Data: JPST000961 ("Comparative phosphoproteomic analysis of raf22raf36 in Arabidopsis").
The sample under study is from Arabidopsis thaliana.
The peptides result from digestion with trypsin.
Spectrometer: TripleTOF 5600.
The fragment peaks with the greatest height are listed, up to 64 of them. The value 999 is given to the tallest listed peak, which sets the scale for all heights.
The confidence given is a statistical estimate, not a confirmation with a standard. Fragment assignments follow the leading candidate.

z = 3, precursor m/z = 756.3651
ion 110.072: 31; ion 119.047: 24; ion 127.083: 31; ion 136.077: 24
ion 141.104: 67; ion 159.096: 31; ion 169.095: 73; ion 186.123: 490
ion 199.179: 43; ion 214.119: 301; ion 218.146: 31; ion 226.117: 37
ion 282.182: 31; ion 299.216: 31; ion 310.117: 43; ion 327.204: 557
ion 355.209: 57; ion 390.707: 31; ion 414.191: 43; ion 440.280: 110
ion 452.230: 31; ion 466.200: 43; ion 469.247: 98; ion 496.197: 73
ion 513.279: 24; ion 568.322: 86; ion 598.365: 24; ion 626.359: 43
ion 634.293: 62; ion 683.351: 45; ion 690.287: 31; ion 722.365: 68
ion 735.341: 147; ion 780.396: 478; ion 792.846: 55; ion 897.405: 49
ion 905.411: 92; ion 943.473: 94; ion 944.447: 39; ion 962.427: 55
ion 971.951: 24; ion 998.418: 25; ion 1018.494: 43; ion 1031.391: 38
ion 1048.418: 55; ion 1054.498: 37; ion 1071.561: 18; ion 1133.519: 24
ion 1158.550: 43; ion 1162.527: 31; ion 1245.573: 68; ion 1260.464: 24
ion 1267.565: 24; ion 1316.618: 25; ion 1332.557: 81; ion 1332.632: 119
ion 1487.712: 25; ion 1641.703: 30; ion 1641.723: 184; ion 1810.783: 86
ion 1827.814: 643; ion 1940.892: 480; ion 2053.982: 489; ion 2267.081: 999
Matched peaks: 218.146 -> y2 | 355.209 -> y3 | 469.247 -> y4 | 568.322 -> y5 | 683.351 -> y6 | 780.396 -> y7 | 390.707 -> y7++ | 943.473 -> y8 | 1158.550 -> y10 | 1245.573 -> y11 | 1332.632 -> y12 | 735.341 -> y13++ | 792.846 -> y14++ | 1641.723 -> y15 | 1827.814 -> y16 | 1940.892 -> y17 | 2053.982 -> y18 | 214.119 -> b2 | 327.204 -> b3 | 440.280 -> b4 | 626.359 -> b5 | 1487.712 -> b13 | 452.230 -> y4-NH3 | 1054.498 -> y9-NH3 | 1810.783 -> y16-NH3 | 905.411 -> y16-H2O++ | 962.427 -> y17-NH3++ | 1018.494 -> y18-H2O++ | 186.123 -> a2 | 2267.081 -> prec | 310.117 -> GN(+0.98)H internal | 496.197 -> WGN(+0.98)H internal | 634.293 -> PDVNHA internal | 110.072 -> H immonium | 136.077 -> Y immonium
Putative peptide: NVIIWGN(+0.98)HSSSQYPDVNHAK
Confidence in the match: near certain
Could also be: none in contention
Error: -1.4 ppm | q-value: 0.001 | Observed mass: 2266.073 Da | Residues whose order the peaks leave open: N1-V2, S11-Q12, A19-K20